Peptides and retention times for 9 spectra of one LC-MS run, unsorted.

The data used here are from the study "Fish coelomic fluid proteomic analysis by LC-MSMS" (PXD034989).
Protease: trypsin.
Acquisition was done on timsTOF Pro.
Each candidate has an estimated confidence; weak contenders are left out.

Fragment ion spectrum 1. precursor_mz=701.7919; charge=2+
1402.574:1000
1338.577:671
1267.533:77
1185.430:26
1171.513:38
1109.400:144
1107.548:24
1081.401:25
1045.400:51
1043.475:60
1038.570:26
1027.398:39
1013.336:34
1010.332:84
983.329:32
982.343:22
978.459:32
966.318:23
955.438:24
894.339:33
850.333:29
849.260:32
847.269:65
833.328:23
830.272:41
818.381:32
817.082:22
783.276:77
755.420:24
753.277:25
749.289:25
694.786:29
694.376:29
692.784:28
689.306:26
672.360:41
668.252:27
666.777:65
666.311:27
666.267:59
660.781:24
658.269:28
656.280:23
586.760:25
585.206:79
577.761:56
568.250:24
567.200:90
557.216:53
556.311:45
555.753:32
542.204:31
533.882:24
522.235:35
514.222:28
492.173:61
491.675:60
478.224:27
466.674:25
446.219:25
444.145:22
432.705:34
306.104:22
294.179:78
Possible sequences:
1. AC(cam)ESHM(ox)DYVFK [firm]
Marked peaks: precursor (1402.574); b9 (1109.400); b5-H2O (567.200); b8 (1010.332); b5 (585.206); y2 (294.179); y10-CH4SO (1267.533); b7 (847.269); y10²⁺ (666.267); a5 (557.216); b9-CH4SO (1045.400); y4 (556.311); y9 (1171.513); y8-CH4SO (978.459); y6 (818.381); precursor-H2O²⁺ (692.784); y7²⁺ (478.224); y7-CH4SO²⁺ (446.219); a9 (1081.401); y7 (955.438); a8 (982.343)
RT: 18.2 min

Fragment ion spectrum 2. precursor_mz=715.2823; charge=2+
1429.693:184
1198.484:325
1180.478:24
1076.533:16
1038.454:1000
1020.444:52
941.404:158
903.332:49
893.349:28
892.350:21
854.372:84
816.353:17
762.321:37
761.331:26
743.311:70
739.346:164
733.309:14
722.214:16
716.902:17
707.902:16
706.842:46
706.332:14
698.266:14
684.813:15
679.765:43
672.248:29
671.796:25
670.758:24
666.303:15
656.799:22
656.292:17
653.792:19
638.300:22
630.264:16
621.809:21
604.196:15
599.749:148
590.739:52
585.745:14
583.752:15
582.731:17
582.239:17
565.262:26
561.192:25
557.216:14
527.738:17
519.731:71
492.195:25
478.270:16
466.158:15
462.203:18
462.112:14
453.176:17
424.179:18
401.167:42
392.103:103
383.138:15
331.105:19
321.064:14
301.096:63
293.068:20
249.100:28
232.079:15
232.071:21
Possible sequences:
1. AC(cam)C(cam)PSDTC(cam)SLMK [firm]
Marked peaks: y9 (1038.454); y10 (1198.484); y6 (739.346); y8 (941.404); y10²⁺ (599.749); b3 (392.103); y7 (854.372); y9²⁺ (519.731); y10-H2O²⁺ (590.739); y9-H2O (1020.444); y11²⁺ (679.765); int PSDT (401.167); int C(cam)SLM (492.195); int PSDTC(cam) (561.192); y10-H2O (1180.478); y11-H2O²⁺ (670.758); y5 (638.300); y8-H2O²⁺ (462.203); y4 (478.270); b2 (232.079)
RT: 26.2 min

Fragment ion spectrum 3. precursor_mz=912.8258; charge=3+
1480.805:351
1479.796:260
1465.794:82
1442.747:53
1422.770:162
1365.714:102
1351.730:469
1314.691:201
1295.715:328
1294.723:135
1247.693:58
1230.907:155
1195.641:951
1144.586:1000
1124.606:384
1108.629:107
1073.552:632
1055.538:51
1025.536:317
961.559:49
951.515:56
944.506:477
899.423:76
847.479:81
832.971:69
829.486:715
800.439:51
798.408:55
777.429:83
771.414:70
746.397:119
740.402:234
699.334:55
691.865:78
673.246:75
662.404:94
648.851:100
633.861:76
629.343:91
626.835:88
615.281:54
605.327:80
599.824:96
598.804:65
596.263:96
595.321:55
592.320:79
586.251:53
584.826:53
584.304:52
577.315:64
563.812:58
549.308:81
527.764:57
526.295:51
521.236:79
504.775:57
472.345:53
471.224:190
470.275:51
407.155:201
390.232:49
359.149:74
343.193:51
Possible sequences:
1. DQYILLAHAVAVGAGIAEDPMEIIVK [firm]
Marked peaks: y10 (1144.586); b11 (1195.641); y7 (829.486); y9 (1073.552); y8 (944.506); b13 (1351.730); b10 (1124.606); b15 M+1 (1480.805); b9 (1025.536); b15 (1479.796); b15²⁺ (740.402); b3 (407.155); y12 (1314.691); int PMEI (471.224); b14 (1422.770); y12-H2O²⁺ (648.851); y11²⁺ (629.343); y15²⁺ (771.414); y19-H2O²⁺ (951.515); y4 (472.345); y14 (1442.747); y9-H2O (1055.538)
RT: 98.0 min

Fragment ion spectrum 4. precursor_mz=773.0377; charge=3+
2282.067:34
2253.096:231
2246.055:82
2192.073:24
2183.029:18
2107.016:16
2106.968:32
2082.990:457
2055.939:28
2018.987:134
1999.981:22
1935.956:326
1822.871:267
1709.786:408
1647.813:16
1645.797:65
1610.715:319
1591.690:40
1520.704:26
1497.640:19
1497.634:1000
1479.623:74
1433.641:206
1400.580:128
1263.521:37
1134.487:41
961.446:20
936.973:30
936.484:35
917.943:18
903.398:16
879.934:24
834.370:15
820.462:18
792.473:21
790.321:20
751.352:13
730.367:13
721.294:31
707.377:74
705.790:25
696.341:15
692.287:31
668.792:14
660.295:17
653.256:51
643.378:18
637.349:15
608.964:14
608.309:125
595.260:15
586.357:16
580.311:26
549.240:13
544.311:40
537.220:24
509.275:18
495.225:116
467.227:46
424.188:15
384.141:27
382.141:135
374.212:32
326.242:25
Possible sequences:
1. AYM(ox)LLVLPHEGSSLHDM(ox)ESR [firm]
Marked peaks: y18 (2082.990); y15 (1709.786); y17 (1935.956); y14 (1610.715); y16 (1822.871); y13-CH4SO (1433.641); b3 (382.141); y18-CH4SO (2018.987); y12 (1400.580); b5 (608.309); b4 (495.225); y19 (2246.055); y13-H2O (1479.623); b6 (707.377); y15-CH4SO (1645.797); y5 (653.256); y10 (1134.487); b5-CH4SO (544.311); y11 (1263.521); int M(ox)LL (374.212); y12-NH3²⁺ (692.287); b18 (2055.939); a5 (580.311); int LLV (326.242); y6 (790.321); y13 (1497.640); b7 (820.462); b6-CH4SO (643.378); y7 (903.398); int YM(ox)L (424.188)
RT: 52.7 min

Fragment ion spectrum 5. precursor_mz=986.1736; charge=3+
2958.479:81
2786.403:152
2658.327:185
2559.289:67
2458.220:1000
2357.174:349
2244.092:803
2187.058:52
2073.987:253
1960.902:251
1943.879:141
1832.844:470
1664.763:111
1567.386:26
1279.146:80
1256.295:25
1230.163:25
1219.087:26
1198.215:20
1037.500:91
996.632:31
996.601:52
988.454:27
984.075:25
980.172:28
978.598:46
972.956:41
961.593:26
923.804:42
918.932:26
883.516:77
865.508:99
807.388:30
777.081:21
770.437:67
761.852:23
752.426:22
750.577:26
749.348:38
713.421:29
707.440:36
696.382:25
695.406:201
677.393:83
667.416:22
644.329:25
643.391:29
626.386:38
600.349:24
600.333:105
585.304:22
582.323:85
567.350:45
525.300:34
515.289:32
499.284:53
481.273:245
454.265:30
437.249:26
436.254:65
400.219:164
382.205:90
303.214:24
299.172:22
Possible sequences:
1. AVQTVTIGLLQPAPATFYDYYEPDRK [firm]
Marked peaks: y21 (2458.220); y19 (2244.092); y15 (1832.844); y20 (2357.174); y17 (2073.987); y16 (1960.902); b5-H2O (481.273); b7-H2O (695.406); y23 (2658.327); b4 (400.219); y24 (2786.403); y16-NH3 (1943.879); y13 (1664.763); b6 (600.333); b9-H2O (865.508); y17²⁺ (1037.500); b4-H2O (382.205); b6-H2O (582.323); y22²⁺ (1279.146); b9 (883.516); b8 (770.437); b5 (499.284); b10 (996.601); y18 (2187.058); b10-H2O (978.598); y4 (515.289); y6 (807.388); b7 (713.421); precursor-H2O³⁺ (980.172); b7-NH3 (696.382); y5 (644.329); y2 (303.214); int PAPATF (585.304); b3 (299.172); b8-H2O (752.426)
RT: 83.9 min

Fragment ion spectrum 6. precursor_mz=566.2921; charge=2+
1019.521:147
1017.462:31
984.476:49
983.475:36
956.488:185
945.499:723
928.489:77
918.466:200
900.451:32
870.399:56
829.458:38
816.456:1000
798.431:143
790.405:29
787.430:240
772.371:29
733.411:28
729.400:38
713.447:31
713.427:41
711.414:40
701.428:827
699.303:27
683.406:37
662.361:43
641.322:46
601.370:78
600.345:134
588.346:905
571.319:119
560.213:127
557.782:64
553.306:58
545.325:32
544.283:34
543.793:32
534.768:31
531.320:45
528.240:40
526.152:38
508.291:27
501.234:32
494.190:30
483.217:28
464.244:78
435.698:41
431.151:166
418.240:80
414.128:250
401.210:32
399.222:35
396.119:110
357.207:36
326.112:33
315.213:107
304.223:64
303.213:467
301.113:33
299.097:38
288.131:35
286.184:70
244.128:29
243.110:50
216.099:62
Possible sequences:
1. WEDIGLDKR [firm]
Marked peaks: y7 (816.456); y5 (588.346); y6 (701.428); y8 (945.499); y2 (303.213); b3 (431.151); y5-NH3 (571.319); y3 (418.240); y8-H2O²⁺ (464.244); y2-NH3 (286.184); precursor-NH3²⁺ (557.782); y4 (531.320); a2 (288.131); int DIGL (399.222); y3-NH3 (401.210); int DK (244.128)
RT: 32.6 min

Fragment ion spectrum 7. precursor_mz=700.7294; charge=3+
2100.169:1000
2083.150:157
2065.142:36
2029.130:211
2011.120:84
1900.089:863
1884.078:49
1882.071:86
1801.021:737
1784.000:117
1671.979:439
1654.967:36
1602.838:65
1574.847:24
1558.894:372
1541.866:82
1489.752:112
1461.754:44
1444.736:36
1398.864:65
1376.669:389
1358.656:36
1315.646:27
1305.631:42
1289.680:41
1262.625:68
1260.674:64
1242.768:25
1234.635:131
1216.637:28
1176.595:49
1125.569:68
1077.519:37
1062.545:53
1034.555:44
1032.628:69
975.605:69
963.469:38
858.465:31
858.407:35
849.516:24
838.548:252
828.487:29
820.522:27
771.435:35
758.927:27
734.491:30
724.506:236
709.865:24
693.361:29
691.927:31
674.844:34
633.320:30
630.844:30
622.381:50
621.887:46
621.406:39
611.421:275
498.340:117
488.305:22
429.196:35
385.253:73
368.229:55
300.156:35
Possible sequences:
1. AEVELC(cam)RPLGHNILIPIR [firm]
Marked peaks: precursor (2100.169); y16 (1900.089); y15 (1801.021); y14 (1671.979); b12 (1376.669); y13 (1558.894); y5 (611.421); y7 (838.548); y6 (724.506); y17 (2029.130); a11 (1234.635); y4 (498.340); y15-NH3 (1784.000); b13 (1489.752); y16-H2O (1882.071); y17-H2O (2011.120); y13-NH3 (1541.866); y3 (385.253); y8 (975.605); y9 (1032.628); b11 (1262.625); b10 (1125.569); y12 (1398.864); b14 (1602.838); y3-NH3 (368.229); y11²⁺ (621.887); a13 (1461.754); b12-H2O (1358.656); y13-NH3²⁺ (771.435); b4 (429.196); b7 (858.407); b3 (300.156); b15²⁺ (858.465); y11 (1242.768); a14 (1574.847); y8²⁺ (488.305)
RT: 66.7 min

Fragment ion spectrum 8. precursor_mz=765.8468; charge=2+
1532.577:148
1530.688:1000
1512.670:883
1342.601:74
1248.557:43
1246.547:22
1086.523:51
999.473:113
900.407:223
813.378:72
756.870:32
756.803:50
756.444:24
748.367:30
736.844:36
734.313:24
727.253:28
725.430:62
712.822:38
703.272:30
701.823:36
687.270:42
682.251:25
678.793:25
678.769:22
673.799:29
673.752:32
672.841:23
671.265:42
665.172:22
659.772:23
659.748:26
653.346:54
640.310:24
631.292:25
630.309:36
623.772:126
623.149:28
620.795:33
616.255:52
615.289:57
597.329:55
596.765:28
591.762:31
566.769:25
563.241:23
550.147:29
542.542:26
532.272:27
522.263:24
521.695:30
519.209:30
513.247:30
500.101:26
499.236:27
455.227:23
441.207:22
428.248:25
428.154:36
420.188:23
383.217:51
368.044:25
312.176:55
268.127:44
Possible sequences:
1. QGVC(cam)SVSC(cam)GGGVAHR [firm]
Marked peaks: precursor (1530.688); y9 (900.407); y12²⁺ (623.772); y10 (999.473); y8 (813.378); y2 (312.176); y7 (653.346); y11 (1086.523); y3 (383.217); b3-NH3 (268.127); b4-NH3 (428.154); y14²⁺ (701.823); b6 (631.292); b14²⁺ (678.793); y12 (1246.547)
RT: 13.8 min

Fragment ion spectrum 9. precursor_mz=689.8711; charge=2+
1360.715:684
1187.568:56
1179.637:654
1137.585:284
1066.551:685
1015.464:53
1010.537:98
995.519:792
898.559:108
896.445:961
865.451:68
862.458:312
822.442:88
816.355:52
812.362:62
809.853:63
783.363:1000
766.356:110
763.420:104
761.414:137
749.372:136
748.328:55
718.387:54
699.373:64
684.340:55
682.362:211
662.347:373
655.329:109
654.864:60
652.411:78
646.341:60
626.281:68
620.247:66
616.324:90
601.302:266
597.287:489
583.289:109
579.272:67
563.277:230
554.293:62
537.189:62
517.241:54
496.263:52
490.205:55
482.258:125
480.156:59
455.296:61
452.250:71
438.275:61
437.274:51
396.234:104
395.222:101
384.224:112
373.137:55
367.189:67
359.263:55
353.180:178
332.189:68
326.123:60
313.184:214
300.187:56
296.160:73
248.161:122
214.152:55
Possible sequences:
1. AQLAVLWDSFTK [firm]
Marked peaks: y6 (783.363); y7 (896.445); y8 (995.519); y9 (1066.551); y10 (1179.637); y5 (597.287); b3 (313.184); y4 (482.258); y2 (248.161); b4 (384.224); y3 (395.222); b3-NH3 (296.160); b4-NH3 (367.189); y5-H2O (579.272)
RT: 80.4 min